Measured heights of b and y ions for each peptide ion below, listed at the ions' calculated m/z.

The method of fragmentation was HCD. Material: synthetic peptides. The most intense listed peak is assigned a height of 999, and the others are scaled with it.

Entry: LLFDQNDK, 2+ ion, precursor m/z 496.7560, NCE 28
227.175 200 b2
262.140 10 y2
376.183 50 y3
383.672 50 y6²⁺
440.214 20 y7²⁺
504.241 80 y4
619.268 180 y5
766.337 999 y6
879.421 180 y7

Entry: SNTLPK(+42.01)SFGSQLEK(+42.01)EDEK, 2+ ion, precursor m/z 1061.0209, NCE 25
202.082 30 b2
276.155 20 y2
303.130 190 b3
391.182 30 y3
416.214 70 b4
520.225 40 y4
683.372 30 b6
690.330 50 y5
819.373 30 y6
853.418 999 y14²⁺
909.960 120 y15²⁺
917.473 20 b8
932.457 30 y7
960.483 20 y16²⁺
1061.526 230 b10
1147.548 30 y9
1204.569 110 y10
1351.638 70 y11
1431.711 10 b13
1438.670 100 y12
1608.775 20 y13
1705.828 330 y14

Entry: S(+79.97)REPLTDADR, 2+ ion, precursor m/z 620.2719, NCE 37
175.119 999 y1
290.146 40 y2
324.107 20 b2
361.183 949 y3
394.201 130 y7²⁺
476.210 90 y4
536.773 539 y9²⁺
577.258 240 y5
690.342 120 y6
787.394 829 y7
916.437 270 y8

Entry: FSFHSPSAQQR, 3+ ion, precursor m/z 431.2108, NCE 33
175.119 150 y1
235.108 60 b2
303.178 150 y2
343.683 100 y6²⁺
431.236 280 y3
455.728 160 y8²⁺
502.273 260 y4
519.235 40 b4
529.262 20 y9²⁺
572.778 80 y10²⁺
589.305 260 y5
606.267 70 b5
686.358 999 y6
773.390 629 y7
910.449 60 y8

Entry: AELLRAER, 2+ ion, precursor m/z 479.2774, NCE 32
175.119 579 y1
201.087 689 b2
266.154 30 y4²⁺
304.162 20 y2
314.171 370 b3
322.696 110 y5²⁺
375.199 60 y3
379.238 999 y6²⁺
427.255 80 b4
443.759 160 y7²⁺
531.300 190 y4
583.356 60 b5
644.384 150 y5
654.393 10 b6
757.468 90 y6
783.436 180 b7

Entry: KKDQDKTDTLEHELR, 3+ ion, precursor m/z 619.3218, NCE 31
129.102 949 b2²⁺
175.119 260 y1
257.197 230 b2
277.656 440 y4²⁺
288.203 699 y2
342.177 140 y5²⁺
372.224 160 b3
398.719 130 y6²⁺
417.246 310 y3
422.730 140 b7²⁺
449.243 470 y7²⁺
480.243 300 b8²⁺
500.283 50 b4
506.757 110 y8²⁺
530.767 210 b9²⁺
554.305 999 y4
557.280 180 y9²⁺
587.309 280 b10²⁺
615.310 260 b5
621.328 340 y10²⁺
651.830 230 b11²⁺
678.841 160 y11²⁺
683.347 939 y5
720.360 110 b12²⁺
742.871 170 y12²⁺
743.405 220 b6
784.881 250 b13²⁺
796.431 320 y6
800.384 929 y13²⁺
841.423 60 b14²⁺
844.452 20 b7
864.432 649 y14²⁺
897.479 290 y7
959.479 140 b8
1012.506 220 y8
1060.527 30 b9
1113.553 210 y9
1173.611 40 b10
1241.648 40 y10
1302.654 50 b11
1356.675 20 y11

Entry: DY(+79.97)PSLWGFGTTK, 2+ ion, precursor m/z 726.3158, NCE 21
147.113 30 y1
349.208 10 y3
359.064 949 b2
406.230 90 y4
456.117 10 b3
543.149 60 b4
547.287 719 y10²⁺
553.298 40 y5
610.320 310 y6
656.233 120 b5
668.802 60 y11²⁺
796.399 380 y7
842.312 160 b6
899.333 10 b7
909.483 90 y8
996.515 40 y9
1046.402 60 b8
1093.568 999 y10

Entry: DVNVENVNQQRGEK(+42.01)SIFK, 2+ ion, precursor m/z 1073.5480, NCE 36
147.113 280 y1
215.103 559 b2
294.181 529 y2
329.146 999 b3
407.265 50 y3
428.214 230 b4
494.297 100 y4
557.257 50 b5
671.299 40 b6
770.368 30 b7
1006.568 50 y8
1134.627 40 y9
1296.629 40 b11
1376.728 190 y11
1475.797 30 y12
1482.693 40 b13
1589.839 130 y13
1718.882 80 y14

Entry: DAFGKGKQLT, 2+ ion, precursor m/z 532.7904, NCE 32
120.066 315 y1
187.071 725 b2
233.150 410 y2
334.140 219 b3
337.713 82 y6²⁺
361.208 233 y3
366.224 452 y7²⁺
391.161 96 b4
416.719 301 b8²⁺
439.758 739 y8²⁺
473.261 397 b9²⁺
475.277 287 y9²⁺
519.256 55 b5
546.325 342 y5
576.278 110 b6
674.420 219 y6
704.373 452 b7
731.441 999 y7
832.431 424 b8
878.509 315 y8
945.515 68 b9